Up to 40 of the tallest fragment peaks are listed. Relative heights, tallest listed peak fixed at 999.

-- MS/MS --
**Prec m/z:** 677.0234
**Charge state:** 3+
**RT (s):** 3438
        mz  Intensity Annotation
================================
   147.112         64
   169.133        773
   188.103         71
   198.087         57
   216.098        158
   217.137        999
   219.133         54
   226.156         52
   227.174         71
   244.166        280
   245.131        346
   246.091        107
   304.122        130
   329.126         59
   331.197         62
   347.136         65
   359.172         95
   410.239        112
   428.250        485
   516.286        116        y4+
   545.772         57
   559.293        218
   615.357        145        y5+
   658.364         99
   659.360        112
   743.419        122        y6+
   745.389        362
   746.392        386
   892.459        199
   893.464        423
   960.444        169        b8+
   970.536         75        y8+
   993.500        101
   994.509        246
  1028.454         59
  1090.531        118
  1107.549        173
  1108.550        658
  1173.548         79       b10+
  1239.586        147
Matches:
1. RLLSEMDDVNLQVQNVR, high
Monoisotopic mass: 2028.0422 Da
Intensity explained: 9%
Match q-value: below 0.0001
Organism: Bos taurus
Precursor neutral mass: 2028.048 Da
Order not shown by the fragments: R1-D8, Q14-R17
Probably mixed in: IMNTFSVMPSPK [z=2] - y1+ at 147.112 | y2+ at 244.166 | b2+ at 245.131 | y3+ at 331.197 | b3+ at 359.172 | y4+ at 428.250 | y5+ at 559.293 | y7+ at 745.389 | y8+ at 892.459 | y9+ at 993.500 | y10+ at 1107.549

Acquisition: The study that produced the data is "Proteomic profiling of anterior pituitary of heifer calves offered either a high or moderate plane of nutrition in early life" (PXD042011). Species sampled: Bos taurus. Conditions of this sample: material: anterior pituitary; time: 21 weeks of age. Enzyme used for proteolysis: trypsin. How were the spectra acquired? On Q Exactive HF, using HCD.